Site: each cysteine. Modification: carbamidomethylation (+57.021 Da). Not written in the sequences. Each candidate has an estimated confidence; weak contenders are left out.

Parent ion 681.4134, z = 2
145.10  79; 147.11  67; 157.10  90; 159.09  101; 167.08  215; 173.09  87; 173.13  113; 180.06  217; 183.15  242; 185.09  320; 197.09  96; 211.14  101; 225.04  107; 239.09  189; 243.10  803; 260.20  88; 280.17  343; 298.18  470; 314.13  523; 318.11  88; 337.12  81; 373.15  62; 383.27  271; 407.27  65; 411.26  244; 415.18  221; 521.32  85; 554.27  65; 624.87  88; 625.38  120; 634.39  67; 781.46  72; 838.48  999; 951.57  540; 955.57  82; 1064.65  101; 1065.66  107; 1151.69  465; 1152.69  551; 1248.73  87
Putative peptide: IPSLLGFINFLK (0.99)
Intensity explained: 67%
Bonds covered: 11 of 11
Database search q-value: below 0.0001
From protein: Type II secretion system protein GspD (B9G79_10885, A0A1Z3N9B1)
Protein's organism: Bdellovibrio bacteriovorus
Order not fixed by the main ion series: none
Peak annotations:
145.10  79 unassigned; 147.11  67 y1; 157.10  90 int PS-CO; 159.09  101 unassigned; 167.08  215 int PS-H2O; 173.09  87 unassigned; 173.13  113 unassigned; 180.06  217 unassigned; 183.15  242 a2; 185.09  320 int PS; 197.09  96 unassigned; 211.14  101 b2; 225.04  107 unassigned; 239.09  189 unassigned; 243.10  803 unassigned; 260.20  88 y2; 280.17  343 b3-H2O; 298.18  470 b3; 314.13  523 unassigned; 318.11  88 unassigned; 337.12  81 unassigned; 373.15  62 unassigned; 383.27  271 a4; 407.27  65 y3; 411.26  244 b4; 415.18  221 unassigned; 521.32  85 y4; 554.27  65 unassigned; 624.87  88 y11++; 625.38  120 y11++ isotope; 634.39  67 y5; 781.46  72 y6; 838.48  999 y7; 951.57  540 y8; 955.57  82 b9; 1064.65  101 y9; 1065.66  107 y9 isotope; 1151.69  465 y10; 1152.69  551 y10 isotope; 1248.73  87 y11

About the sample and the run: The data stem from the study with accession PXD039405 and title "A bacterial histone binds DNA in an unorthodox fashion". Experimental condition: organism: Bdellovibrio bacteriovorus; material: cells; extract: whole cell extract; method: Q Exactive, HCD, 120 min gradient. Proteolytic enzyme: trypsin. These are HCD spectra.